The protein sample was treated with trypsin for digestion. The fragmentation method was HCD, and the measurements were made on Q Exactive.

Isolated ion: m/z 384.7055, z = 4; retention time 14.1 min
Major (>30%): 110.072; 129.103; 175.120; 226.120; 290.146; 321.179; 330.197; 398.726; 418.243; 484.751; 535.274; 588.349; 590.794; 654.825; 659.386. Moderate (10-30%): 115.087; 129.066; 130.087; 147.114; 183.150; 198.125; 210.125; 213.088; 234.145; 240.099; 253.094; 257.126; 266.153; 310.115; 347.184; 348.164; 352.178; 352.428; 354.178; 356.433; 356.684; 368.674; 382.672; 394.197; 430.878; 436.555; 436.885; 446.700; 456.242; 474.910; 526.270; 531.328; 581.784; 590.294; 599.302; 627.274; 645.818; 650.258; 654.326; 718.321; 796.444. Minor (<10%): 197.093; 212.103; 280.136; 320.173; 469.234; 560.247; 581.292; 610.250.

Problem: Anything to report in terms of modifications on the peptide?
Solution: No, nothing to report.

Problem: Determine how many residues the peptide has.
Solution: Residues: 14.

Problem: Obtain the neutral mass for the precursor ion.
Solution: Subtract 1.00728 from the m/z and multiply the result by 4: 1534.793 Da.

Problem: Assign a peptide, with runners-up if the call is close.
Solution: LPQQTGDHAGIKDR (prob. 0.99)

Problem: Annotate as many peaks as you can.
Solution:
110.072 immonium H
129.066 int AG
175.120 y1
183.150 a2
198.125 int PQ-CO
226.120 int PQ
253.094 int DH
257.126 int QQ
266.153 y7^3+
290.146 y2
310.115 int GDH
330.197 y6^2+
354.178 int PQQ
356.433 y13^4+
356.684 y13^4+ iso1
398.726 y7^2+
418.243 y3
456.242 y8^2+
474.910 y13^3+
484.751 y9^2+
526.270 y10-H2O^2+
531.328 y4
535.274 y10^2+
588.349 y5
590.294 y11-H2O^2+
590.794 y11-NH3^2+
599.302 y11^2+
627.274 int PQQTGD
654.326 y12-H2O^2+
654.825 y12-NH3^2+
659.386 y6
796.444 y7